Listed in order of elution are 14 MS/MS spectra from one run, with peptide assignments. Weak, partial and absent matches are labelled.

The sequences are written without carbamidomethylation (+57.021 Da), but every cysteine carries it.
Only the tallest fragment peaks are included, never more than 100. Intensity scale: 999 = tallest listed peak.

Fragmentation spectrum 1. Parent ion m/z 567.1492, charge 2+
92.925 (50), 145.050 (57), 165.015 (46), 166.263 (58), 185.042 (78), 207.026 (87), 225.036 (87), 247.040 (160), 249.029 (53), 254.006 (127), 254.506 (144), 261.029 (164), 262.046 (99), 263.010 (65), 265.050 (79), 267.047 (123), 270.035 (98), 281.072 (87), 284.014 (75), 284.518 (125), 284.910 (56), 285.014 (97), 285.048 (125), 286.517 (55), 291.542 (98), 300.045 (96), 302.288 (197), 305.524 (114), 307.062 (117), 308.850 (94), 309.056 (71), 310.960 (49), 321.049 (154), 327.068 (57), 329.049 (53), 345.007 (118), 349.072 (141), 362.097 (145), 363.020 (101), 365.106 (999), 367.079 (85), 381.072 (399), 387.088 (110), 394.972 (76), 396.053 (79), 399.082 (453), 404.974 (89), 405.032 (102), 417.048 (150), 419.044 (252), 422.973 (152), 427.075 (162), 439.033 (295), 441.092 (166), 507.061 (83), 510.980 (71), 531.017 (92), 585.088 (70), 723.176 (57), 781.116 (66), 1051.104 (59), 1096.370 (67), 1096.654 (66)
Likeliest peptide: no peptide assigned
Observed mass: 1132.284 Da

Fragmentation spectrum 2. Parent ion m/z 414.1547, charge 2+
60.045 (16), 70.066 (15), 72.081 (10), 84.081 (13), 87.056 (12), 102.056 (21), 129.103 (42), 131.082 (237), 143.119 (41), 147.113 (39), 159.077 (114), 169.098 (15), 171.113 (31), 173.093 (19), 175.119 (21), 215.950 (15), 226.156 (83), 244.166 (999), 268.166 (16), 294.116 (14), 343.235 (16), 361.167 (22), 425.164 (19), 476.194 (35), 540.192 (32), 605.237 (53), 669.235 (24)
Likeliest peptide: unknown
Observed mass: 826.295 Da

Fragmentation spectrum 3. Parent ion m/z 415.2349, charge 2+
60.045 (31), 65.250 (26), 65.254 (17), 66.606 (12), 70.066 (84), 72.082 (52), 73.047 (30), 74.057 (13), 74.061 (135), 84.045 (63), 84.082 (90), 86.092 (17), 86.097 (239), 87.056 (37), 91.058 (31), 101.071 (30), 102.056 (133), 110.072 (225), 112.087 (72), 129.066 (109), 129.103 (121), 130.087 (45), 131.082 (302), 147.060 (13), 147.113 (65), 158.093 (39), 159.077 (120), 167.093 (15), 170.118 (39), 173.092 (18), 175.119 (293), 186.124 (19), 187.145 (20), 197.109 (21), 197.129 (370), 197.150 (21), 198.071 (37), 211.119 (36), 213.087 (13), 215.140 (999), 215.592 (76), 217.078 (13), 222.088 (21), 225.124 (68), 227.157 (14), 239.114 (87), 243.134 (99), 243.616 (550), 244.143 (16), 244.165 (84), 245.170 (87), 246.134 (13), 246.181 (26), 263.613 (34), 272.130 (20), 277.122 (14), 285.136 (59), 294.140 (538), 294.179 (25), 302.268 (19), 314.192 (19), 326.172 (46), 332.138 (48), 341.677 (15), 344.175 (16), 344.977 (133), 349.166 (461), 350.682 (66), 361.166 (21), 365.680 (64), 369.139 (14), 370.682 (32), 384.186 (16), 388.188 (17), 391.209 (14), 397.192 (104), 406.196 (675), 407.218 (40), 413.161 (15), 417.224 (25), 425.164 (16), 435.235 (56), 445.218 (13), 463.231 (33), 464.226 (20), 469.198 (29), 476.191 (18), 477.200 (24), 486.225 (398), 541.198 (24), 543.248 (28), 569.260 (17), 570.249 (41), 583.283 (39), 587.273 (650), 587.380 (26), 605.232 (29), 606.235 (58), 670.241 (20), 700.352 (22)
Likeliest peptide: unassigned
Observed mass: 828.455 Da

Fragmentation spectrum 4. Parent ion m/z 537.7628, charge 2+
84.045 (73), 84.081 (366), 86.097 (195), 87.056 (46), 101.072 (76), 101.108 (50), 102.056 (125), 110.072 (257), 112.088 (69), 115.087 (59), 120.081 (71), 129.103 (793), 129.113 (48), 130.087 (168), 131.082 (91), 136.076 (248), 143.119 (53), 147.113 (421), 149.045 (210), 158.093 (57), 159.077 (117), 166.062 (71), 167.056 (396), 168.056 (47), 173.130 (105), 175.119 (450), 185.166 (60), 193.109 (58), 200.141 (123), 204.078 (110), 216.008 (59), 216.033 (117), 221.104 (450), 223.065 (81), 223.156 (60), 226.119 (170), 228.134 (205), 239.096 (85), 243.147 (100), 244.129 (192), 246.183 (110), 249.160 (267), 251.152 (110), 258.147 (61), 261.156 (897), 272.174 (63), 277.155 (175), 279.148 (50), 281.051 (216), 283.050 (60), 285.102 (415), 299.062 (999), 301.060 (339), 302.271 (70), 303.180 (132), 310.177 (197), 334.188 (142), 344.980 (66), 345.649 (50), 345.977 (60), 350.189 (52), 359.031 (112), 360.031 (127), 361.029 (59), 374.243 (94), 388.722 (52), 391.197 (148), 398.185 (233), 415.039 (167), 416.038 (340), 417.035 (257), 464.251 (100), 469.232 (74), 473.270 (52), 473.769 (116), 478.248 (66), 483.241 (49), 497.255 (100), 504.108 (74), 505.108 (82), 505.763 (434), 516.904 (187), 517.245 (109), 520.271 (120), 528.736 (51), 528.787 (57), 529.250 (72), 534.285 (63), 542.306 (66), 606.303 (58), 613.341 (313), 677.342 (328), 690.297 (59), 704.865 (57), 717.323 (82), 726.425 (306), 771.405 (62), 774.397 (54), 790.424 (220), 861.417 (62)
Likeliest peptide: M[Oxidation]HIAQGVM[Oxidation]R, probability 0.90
Calculated mass: 1073.5110 Da; Matched intensity: 27%; Cleavages seen: 6 of 8; Species: Ectocarpus siliculosus; Observed mass: 1073.511 Da; Stretches of unproven order: G6-M8
Peaks accounted for: b2-CH4SO = 221.104, y1 = 175.119, p-CH4SO++ = 505.763, b2 = 285.102, y6 = 677.342, y6-CH4SO = 613.341, y7-CH4SO = 726.425, imm(H) = 110.072, b3 = 398.185, y7 = 790.424, imm(L/I) = 86.097, b3-CH4SO = 334.188, y8++ = 464.251, imm(Q) = 101.072, imm(Q-NH3) = 84.045, p-NH3++ = 529.250, imm(R-NH3) = 112.088, y4 = 478.248, y5-CH4SO = 542.306, y5 = 606.303, y1-NH3 = 158.093, imm(R) = 129.113

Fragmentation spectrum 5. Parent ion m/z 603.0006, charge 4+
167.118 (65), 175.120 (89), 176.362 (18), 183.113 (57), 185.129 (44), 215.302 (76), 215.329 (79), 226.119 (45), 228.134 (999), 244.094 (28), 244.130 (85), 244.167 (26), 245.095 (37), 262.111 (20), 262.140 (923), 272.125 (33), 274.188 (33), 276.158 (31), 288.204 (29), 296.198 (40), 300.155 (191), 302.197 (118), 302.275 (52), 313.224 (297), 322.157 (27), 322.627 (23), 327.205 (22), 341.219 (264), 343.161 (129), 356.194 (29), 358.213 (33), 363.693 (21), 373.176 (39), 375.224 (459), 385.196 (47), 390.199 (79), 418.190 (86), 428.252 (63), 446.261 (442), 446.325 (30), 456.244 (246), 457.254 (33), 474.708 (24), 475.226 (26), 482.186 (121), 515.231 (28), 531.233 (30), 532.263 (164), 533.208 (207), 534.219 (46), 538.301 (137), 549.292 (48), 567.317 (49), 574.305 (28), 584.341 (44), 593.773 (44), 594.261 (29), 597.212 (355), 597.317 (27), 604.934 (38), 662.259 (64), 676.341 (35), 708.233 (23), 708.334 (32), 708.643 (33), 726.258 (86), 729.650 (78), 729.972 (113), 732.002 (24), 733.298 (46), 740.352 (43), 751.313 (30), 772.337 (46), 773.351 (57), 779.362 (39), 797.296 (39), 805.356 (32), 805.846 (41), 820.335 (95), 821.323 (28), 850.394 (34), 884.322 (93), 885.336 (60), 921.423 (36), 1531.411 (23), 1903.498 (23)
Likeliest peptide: unassigned
Observed mass: 2407.973 Da

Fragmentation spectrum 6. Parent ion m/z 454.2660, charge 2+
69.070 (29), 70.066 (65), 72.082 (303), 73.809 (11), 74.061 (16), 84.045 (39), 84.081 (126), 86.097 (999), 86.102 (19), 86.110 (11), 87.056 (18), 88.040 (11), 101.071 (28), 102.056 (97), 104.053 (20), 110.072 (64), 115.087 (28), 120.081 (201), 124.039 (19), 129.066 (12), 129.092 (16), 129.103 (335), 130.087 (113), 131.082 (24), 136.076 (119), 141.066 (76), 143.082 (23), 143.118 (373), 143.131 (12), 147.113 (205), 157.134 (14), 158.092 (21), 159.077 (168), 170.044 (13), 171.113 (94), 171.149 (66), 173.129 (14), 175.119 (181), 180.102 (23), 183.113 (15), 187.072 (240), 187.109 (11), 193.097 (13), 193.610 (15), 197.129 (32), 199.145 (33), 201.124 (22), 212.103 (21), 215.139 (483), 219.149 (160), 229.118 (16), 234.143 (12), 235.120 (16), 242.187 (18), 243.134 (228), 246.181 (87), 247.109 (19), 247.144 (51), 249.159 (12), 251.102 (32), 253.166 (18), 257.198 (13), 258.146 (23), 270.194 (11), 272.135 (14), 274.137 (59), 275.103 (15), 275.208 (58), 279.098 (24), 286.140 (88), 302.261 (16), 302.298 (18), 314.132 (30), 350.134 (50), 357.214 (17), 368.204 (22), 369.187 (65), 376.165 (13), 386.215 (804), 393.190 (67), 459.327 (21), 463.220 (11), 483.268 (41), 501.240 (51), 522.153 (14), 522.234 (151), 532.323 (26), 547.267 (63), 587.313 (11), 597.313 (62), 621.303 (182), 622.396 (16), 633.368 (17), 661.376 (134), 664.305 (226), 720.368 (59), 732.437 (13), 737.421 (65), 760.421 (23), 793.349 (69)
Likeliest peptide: unassigned
Observed mass: 906.517 Da

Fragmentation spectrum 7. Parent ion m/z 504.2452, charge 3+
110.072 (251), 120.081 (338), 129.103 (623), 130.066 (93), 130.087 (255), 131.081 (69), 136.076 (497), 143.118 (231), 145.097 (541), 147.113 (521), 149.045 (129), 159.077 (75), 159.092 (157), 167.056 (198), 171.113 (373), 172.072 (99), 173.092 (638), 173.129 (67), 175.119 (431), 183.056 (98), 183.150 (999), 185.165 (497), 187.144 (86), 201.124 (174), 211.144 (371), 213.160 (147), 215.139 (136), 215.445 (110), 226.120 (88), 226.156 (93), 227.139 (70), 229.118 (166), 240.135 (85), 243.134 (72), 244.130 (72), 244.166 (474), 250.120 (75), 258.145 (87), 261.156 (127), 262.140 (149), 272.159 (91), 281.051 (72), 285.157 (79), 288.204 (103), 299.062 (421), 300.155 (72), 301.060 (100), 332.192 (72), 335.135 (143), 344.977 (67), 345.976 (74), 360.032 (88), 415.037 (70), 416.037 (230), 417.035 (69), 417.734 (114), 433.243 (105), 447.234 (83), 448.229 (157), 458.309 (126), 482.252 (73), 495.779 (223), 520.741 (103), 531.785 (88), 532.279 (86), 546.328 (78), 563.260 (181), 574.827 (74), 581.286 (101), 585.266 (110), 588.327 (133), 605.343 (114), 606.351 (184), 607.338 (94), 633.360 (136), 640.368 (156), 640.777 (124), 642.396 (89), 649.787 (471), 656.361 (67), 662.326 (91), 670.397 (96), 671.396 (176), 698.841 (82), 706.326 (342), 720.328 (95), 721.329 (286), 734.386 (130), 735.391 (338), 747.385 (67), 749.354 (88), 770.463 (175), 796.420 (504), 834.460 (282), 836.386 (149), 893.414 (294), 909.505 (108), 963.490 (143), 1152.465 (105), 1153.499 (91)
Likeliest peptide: VLEEYREGSWDK, probability 0.95
Calculated mass: 1509.7100 Da; Matched intensity: 22%; Cleavages seen: 6 of 11; Species: Ectocarpus siliculosus; Observed mass: 1509.714 Da; Stretches of unproven order: Y5-W10
Peaks accounted for: y1-H2O = 129.103, y1 = 147.113, imm(Y) = 136.076, a2 = 185.165, y10++ = 649.787, y11++ = 706.326, y1-NH3 = 130.087, imm(W) = 159.092, y2 = 262.140, b2 = 213.160, y10-H2O++ = 640.777, y9++ = 585.266, y8++ = 520.741, y2-H2O = 244.130
Apparently also in the isolation window: TAVEM[Oxidation]GLLR/2 at m/z 503.27, with b2 = 173.092, y1 = 175.119, b3 = 272.159, y2 = 288.204, y4 = 458.309, y5 = 605.343, y6 = 734.386

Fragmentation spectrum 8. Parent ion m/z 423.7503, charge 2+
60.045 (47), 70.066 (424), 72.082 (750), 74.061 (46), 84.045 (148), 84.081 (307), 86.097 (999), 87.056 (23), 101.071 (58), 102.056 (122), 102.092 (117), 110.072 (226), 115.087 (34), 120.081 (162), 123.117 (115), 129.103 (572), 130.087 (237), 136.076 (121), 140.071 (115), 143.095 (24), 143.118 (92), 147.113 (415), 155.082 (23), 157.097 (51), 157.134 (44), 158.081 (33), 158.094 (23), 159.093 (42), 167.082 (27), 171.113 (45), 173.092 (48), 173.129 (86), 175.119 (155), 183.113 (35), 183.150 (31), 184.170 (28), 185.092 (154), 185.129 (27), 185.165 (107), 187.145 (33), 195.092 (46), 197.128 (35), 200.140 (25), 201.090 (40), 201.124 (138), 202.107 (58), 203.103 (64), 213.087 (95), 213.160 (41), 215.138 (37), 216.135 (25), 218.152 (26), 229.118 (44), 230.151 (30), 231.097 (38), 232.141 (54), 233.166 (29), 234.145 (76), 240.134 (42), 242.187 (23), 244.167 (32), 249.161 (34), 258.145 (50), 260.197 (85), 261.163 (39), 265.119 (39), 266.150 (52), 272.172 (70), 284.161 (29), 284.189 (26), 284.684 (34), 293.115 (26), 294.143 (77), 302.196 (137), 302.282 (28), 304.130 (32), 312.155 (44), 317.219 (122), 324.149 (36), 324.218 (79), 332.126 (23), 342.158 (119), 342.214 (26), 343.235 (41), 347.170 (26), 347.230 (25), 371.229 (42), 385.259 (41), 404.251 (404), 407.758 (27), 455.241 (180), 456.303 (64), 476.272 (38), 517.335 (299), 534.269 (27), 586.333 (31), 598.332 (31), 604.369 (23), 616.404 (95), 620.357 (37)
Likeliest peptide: ETVLSGLK, probability 0.95
Calculated mass: 845.4858 Da; Matched intensity: 52%; Cleavages seen: 6 of 7; Species: Ectocarpus siliculosus; Observed mass: 845.486 Da; Stretches of unproven order: E1-T2
Peaks accounted for: imm(L/I) = 86.097, imm(V) = 72.082, y1-H2O = 129.103, y1 = 147.113, y4 = 404.251, imm(K-NH3) = 84.081, y5 = 517.335, y1-NH3 = 130.087, imm(E-H2O) = 84.045, a1 = 102.056, y3 = 317.219, y6 = 616.404, b2-H2O = 213.087, y2 = 260.197, a2 = 203.103, internal LSG = 258.145, imm(S) = 60.045, imm(T) = 74.061, b3-H2O = 312.155, internal LSG-H2O = 240.134, internal LSGL = 371.229, b2 = 231.097, y2-H2O = 242.187
Apparently also in the isolation window: HGFLPLKEISK/3 at m/z 423.58, with y2 = 234.145, b3 = 342.158, y3 = 347.230, b4 = 455.241, y4 = 476.272, y5 = 604.369

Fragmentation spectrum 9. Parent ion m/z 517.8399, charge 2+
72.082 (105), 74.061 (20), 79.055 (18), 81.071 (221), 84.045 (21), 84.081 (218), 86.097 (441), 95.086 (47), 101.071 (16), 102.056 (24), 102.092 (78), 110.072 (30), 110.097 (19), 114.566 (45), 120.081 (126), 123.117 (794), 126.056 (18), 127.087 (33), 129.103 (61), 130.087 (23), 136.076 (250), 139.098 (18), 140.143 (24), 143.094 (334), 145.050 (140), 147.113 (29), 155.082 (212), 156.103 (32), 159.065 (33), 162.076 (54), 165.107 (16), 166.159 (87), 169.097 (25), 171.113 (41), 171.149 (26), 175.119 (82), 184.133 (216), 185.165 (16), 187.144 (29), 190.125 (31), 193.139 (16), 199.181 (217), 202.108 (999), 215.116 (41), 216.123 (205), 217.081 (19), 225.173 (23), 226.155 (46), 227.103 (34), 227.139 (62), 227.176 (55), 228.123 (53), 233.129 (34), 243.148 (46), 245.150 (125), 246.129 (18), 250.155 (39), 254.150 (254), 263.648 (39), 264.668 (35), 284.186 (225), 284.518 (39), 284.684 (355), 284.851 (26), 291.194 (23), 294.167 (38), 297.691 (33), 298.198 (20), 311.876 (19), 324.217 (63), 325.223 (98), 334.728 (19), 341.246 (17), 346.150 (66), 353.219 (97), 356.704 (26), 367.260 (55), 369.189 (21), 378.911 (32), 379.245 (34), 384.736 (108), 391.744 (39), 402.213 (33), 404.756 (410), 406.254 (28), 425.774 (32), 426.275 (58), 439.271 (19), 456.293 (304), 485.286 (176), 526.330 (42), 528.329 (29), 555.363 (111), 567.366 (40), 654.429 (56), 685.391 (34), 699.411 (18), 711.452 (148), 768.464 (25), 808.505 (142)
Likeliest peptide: LLPGVVPAIR, probability 0.90
Calculated mass: 1033.6648 Da; Matched intensity: 26%; Cleavages seen: 6 of 9; Species: Ectocarpus siliculosus; Observed mass: 1033.665 Da; Stretches of unproven order: P7-I9
Peaks accounted for: imm(L/I) = 86.097, y8++ = 404.756, y4 = 456.293, internal PGV = 254.150, a2 = 199.181, y7 = 711.452, y8 = 808.505, y5 = 555.363, imm(V) = 72.082, internal PGVV = 353.219, y1 = 175.119, y6 = 654.429, b2 = 227.176, y4-NH3 = 439.271

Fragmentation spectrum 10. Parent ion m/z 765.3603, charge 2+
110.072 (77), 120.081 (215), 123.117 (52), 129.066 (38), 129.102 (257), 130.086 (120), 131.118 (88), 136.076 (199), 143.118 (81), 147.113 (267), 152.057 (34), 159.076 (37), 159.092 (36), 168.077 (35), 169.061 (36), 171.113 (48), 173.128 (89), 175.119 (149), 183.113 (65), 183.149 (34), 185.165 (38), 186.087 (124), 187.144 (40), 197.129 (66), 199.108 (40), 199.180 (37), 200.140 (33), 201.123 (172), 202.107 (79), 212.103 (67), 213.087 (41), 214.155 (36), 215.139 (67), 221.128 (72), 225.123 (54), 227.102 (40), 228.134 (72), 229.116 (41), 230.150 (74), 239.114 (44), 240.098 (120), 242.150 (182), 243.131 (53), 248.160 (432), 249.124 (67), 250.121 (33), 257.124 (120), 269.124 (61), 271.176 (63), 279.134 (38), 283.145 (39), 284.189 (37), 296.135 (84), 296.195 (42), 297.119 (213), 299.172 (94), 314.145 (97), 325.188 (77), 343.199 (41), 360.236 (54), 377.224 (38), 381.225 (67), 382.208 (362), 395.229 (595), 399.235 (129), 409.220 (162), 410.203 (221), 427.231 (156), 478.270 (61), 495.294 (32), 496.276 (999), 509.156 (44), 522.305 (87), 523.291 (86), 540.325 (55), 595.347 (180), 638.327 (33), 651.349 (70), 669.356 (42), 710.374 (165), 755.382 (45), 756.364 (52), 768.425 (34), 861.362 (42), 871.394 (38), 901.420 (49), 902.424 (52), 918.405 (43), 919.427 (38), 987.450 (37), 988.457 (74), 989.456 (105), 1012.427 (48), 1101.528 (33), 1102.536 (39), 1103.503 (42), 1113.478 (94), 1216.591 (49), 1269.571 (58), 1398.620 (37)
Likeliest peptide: no confident match
Observed mass: 1528.706 Da

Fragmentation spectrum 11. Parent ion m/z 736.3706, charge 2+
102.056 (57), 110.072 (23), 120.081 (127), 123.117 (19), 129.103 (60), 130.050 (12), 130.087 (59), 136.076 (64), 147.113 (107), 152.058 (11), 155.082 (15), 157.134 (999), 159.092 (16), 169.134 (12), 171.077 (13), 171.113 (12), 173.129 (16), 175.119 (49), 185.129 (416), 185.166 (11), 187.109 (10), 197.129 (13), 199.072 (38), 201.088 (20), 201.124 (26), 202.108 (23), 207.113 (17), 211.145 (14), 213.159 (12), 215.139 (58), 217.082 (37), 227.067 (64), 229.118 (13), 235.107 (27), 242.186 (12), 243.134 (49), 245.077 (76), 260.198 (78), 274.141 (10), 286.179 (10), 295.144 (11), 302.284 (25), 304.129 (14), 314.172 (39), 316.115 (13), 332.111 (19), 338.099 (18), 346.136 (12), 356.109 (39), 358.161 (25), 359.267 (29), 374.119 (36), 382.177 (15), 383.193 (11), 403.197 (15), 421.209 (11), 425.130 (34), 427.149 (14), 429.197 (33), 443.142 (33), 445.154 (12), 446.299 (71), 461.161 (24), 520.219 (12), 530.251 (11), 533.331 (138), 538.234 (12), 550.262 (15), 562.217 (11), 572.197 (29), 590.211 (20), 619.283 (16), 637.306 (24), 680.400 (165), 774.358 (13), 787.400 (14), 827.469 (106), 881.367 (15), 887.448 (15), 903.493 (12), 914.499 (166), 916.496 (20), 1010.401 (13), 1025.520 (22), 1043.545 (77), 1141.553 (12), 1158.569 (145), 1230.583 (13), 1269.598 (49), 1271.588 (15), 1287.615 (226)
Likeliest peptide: not identified
Observed mass: 1470.727 Da

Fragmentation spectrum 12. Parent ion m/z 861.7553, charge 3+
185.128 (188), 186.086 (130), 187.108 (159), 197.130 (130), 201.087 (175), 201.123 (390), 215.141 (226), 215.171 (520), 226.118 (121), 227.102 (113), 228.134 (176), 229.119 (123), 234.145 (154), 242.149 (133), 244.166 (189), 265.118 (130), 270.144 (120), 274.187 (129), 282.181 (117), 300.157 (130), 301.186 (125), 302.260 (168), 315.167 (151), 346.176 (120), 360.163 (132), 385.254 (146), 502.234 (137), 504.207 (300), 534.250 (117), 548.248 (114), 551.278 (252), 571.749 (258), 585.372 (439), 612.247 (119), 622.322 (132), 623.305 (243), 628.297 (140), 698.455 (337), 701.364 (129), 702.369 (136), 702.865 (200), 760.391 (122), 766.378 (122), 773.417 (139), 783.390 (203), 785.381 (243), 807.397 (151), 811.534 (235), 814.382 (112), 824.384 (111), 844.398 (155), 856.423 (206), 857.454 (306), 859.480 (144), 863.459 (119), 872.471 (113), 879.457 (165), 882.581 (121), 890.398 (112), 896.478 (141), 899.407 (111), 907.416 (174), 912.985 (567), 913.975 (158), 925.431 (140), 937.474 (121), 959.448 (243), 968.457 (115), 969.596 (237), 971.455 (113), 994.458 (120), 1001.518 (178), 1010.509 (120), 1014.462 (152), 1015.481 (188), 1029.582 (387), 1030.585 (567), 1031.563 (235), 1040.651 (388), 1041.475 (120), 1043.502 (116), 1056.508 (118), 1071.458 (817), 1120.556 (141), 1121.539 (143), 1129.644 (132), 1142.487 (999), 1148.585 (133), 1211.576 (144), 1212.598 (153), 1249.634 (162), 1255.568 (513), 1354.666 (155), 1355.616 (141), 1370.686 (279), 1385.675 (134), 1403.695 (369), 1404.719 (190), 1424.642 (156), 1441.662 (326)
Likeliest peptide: unknown
Observed mass: 2582.244 Da

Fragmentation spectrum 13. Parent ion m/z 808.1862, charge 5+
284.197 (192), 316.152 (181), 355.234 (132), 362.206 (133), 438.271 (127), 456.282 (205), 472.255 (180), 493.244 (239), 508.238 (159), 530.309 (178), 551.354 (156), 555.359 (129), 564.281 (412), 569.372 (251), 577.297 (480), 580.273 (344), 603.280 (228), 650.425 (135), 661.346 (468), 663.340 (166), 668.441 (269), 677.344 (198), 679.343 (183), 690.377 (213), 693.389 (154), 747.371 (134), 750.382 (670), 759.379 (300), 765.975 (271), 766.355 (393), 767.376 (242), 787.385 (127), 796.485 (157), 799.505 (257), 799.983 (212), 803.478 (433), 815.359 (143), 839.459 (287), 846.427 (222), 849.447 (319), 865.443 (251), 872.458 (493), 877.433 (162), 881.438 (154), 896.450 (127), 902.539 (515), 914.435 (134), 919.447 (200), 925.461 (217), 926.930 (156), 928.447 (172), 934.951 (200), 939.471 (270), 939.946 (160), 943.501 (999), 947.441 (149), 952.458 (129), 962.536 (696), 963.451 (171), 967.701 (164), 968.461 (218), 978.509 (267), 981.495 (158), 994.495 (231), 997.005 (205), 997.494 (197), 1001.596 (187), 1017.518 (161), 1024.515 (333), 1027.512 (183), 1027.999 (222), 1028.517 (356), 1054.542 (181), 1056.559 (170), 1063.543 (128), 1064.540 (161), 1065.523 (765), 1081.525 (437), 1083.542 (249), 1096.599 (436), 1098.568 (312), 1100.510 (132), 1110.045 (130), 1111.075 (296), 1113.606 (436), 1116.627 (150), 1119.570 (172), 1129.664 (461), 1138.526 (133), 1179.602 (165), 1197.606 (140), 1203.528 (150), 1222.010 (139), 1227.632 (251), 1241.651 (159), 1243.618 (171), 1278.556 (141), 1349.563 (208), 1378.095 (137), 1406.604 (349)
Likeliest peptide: no reliable match
Observed mass: 4035.895 Da
Seems to contain ions of: IIGATIVGAGAGDM[Oxidation]ISEVSVAMQSK/3 at m/z 807.75, with b3 = 284.197, b4 = 355.234, y3 = 362.206, b5 = 456.282, y4 = 493.244, y5 = 564.281, y7 = 750.382, y8 = 849.447, y10 = 1065.523, b13 = 1096.599

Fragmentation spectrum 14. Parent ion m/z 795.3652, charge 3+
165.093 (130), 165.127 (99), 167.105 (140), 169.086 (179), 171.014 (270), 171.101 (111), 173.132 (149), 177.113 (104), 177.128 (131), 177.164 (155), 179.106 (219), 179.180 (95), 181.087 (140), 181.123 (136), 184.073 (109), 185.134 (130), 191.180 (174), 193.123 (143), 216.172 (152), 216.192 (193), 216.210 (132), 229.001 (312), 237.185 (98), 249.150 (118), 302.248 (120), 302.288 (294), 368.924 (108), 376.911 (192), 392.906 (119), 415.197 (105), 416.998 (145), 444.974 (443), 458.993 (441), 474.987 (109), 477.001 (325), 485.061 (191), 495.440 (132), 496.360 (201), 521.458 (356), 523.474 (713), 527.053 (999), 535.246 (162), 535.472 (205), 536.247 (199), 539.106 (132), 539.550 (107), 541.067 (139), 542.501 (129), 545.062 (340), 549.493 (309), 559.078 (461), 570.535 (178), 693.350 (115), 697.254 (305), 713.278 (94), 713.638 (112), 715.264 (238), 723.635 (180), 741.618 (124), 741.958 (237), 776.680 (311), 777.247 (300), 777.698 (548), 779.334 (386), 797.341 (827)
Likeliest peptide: unidentified
Observed mass: 2383.074 Da

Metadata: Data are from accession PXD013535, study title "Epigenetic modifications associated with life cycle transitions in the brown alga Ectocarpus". Sample: Ectocarpus siliculosus. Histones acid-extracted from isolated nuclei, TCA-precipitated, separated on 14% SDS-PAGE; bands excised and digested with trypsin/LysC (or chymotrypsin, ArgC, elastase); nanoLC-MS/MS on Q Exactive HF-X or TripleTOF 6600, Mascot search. Sample conditions: strain: Ec32; material: histones from isolated nuclei; extract: acid-extracted histones, SDS-PAGE gel band, protease digest. Enzymatic digestion was performed using trypsin. Precursors were fragmented using HCD; instrument: Q Exactive HF-X.